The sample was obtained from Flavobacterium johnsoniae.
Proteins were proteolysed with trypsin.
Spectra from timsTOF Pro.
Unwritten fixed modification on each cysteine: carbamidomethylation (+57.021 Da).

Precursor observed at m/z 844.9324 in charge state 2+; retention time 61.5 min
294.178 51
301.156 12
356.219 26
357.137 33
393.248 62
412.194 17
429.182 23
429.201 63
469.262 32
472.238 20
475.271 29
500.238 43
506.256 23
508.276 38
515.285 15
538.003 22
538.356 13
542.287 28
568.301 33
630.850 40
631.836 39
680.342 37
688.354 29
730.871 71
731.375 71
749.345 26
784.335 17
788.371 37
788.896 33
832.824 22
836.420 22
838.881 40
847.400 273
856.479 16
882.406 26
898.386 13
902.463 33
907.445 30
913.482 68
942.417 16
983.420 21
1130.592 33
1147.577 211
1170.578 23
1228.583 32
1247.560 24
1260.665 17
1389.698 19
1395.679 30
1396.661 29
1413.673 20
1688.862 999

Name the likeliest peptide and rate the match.
  IDAEIAYNKYDVFK: 0.99

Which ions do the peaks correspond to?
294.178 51 y_2
301.156 12 ?
356.219 26 ?
357.137 33 ?
393.248 62 y_3
412.194 17 ?
429.182 23 ?
429.201 63 b_4
469.262 32 ?
472.238 20 ?
475.271 29 ?
500.238 43 ?
506.256 23 ?
508.276 38 y_4
515.285 15 ?
538.003 22 ?
538.356 13 ?
542.287 28 b_5
568.301 33 ?
630.850 40 ?
631.836 39 ?
680.342 37 ?
688.354 29 ?
730.871 71 y_12 2+
731.375 71 y_12 2+ iso1
749.345 26 ?
784.335 17 ?
788.371 37 ?
788.896 33 ?
832.824 22 ?
836.420 22 precursor-NH3 2+
838.881 40 ?
847.400 273 ?
856.479 16 ?
882.406 26 ?
898.386 13 ?
902.463 33 ?
907.445 30 ?
913.482 68 y_7
942.417 16 ?
983.420 21 ?
1130.592 33 ?
1147.577 211 y_9
1170.578 23 ?
1228.583 32 ?
1247.560 24 ?
1260.665 17 y_10
1389.698 19 y_11
1395.679 30 b_12
1396.661 29 ?
1413.673 20 ?
1688.862 999 precursor

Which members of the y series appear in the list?
y2, y3, y4, y7, y9, y10, y11 and y12.

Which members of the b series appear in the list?
b4, b5 and b12.

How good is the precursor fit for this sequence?
Calculated m/z: 844.9301; error: +2.7 ppm.